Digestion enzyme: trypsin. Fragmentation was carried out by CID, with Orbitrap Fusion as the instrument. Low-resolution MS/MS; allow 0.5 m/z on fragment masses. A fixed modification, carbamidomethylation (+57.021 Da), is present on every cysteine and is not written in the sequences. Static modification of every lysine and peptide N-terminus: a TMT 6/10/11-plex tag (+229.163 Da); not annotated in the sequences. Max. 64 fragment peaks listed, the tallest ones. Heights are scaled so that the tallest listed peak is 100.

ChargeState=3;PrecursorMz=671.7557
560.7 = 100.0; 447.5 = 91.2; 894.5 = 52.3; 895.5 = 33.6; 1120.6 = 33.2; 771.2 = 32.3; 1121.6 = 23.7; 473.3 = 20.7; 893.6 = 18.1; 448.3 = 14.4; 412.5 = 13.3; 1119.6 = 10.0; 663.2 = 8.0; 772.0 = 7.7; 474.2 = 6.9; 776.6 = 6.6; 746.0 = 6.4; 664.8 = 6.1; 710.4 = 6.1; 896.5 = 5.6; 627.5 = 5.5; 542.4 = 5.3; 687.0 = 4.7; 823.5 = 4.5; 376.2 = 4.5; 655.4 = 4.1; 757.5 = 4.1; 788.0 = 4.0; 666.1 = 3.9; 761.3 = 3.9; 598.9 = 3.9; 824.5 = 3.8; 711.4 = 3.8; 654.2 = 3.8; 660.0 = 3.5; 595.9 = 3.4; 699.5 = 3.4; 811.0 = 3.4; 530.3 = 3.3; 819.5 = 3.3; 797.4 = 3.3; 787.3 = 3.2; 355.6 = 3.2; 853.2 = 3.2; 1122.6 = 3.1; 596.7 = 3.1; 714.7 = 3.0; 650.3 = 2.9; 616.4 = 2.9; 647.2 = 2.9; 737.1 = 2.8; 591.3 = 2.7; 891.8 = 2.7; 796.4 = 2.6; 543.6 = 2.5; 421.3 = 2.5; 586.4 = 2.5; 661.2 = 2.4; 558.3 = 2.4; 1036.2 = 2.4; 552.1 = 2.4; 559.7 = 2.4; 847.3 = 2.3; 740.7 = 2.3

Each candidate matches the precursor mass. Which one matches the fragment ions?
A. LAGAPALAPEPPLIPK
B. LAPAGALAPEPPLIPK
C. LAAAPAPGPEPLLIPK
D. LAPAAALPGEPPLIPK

Candidate A. In terms of matched b and y ions, the counts are 16 for A, 14 for B, 5 for C and 8 for D.

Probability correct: 0.99
Peak labels: 560.7 b10++ or y8++ | 447.5 b8++ or y6++ | 894.5 b8 | 895.5 b8 isotope | 1120.6 b10 | 771.2 b14++ | 1121.6 b10 isotope | 473.3 y2 | 893.6 y6 | 412.5 b7++ | 1119.6 y8 | 772.0 y13++ | 474.2 y2 isotope | 710.4 b6 | 542.4 b4 | 823.5 b7 | 376.2 y1 | 595.9 y9++ | 699.5 y4 | 819.5 b15++ | 543.6 b4 isotope | 586.4 y3